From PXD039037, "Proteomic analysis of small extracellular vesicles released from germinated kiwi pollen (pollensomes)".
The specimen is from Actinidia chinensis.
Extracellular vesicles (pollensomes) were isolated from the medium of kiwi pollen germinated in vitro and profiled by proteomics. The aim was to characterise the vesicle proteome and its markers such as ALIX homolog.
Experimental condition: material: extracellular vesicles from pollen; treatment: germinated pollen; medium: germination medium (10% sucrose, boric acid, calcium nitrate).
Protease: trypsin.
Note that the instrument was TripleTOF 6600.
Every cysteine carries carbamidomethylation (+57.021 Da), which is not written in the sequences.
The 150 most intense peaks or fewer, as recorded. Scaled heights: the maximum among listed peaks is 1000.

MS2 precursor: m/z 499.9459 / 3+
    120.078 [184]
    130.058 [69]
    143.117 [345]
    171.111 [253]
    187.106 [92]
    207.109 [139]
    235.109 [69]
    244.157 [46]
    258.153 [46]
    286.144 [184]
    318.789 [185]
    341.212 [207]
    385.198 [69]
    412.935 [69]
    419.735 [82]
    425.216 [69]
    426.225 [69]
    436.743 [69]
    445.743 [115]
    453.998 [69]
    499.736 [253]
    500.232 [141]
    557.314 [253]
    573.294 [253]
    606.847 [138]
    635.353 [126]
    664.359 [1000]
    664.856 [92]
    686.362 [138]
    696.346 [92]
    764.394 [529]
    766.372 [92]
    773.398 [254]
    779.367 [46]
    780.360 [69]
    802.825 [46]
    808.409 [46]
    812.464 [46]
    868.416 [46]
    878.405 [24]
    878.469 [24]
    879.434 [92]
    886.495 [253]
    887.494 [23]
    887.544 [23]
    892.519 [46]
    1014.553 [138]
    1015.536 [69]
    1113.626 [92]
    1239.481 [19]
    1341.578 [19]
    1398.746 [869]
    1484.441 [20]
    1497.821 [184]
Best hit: VADVVQLSIFNHR (0.99)
PTMs: none
Chemical formula: C67H108N20O19
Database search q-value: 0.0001
Identified fragments: y11++ 664.36, y12+ 1398.75, a2+ 143.12, y6+ 773.40, b2+ 171.11, y9++ 557.31, y4+ 573.29, y7+ 886.50, immonium F 120.08, b3+ 286.14, p+ 1497.82, y10++ 606.85, y5+ 686.36, y8+ 1014.55, y11++ iso1 664.86, y9+ 1113.63, y3+ 426.23, b8+ 812.46, y7+ iso1 887.49